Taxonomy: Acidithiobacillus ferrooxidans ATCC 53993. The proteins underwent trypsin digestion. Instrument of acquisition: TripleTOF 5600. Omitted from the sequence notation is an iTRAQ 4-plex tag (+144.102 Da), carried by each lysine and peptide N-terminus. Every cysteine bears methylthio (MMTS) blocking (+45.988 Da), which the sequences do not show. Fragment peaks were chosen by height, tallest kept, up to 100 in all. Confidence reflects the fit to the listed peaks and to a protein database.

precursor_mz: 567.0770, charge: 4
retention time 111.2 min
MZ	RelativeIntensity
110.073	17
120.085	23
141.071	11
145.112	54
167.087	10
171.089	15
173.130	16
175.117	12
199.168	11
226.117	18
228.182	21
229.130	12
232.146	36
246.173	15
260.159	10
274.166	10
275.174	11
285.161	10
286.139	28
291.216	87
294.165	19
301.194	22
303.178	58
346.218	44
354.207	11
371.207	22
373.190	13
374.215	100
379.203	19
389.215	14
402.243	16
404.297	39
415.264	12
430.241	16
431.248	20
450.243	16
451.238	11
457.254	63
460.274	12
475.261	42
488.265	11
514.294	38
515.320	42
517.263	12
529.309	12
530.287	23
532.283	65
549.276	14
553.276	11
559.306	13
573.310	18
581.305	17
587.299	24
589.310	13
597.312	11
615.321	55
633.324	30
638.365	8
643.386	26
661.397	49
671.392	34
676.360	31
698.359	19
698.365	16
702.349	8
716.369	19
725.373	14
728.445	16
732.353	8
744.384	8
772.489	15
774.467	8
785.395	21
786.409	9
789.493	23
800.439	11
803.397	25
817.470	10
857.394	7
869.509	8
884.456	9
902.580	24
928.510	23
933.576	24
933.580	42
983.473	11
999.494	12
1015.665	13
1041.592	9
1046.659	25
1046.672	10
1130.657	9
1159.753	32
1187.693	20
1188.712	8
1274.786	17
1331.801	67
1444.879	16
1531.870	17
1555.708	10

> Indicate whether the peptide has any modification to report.
No, there is none to report.

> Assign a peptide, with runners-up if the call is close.
1. SAATGTTSLGDLIKEQLK (0.99)

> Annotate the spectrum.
{"y1+": 291.216, "y2+": 404.297, "y4+": 661.397, "y5+": 933.580, "y6+": 1046.672, "y7+": 1159.753, "y8+": 1274.786, "y9+": 1331.801, "y10+": 1444.879, "b1+": 232.146, "b2+": 303.178, "b3+": 374.215, "b4+": 475.261, "b5+": 532.283, "b6+": 633.324, "y3-NH3+": 515.320, "y4-H2O+": 643.386, "b2-H2O+": 285.161, "b4-H2O+": 457.254, "b6-H2O+": 615.321, "b7-H2O+": 716.369, "b8-H2O+": 803.397, "a3+": 346.218, "internal LGD": 286.139, "internal KE": 402.243}

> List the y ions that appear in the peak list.
y1, y2, y4, y5, y6, y7, y8, y9 and y10.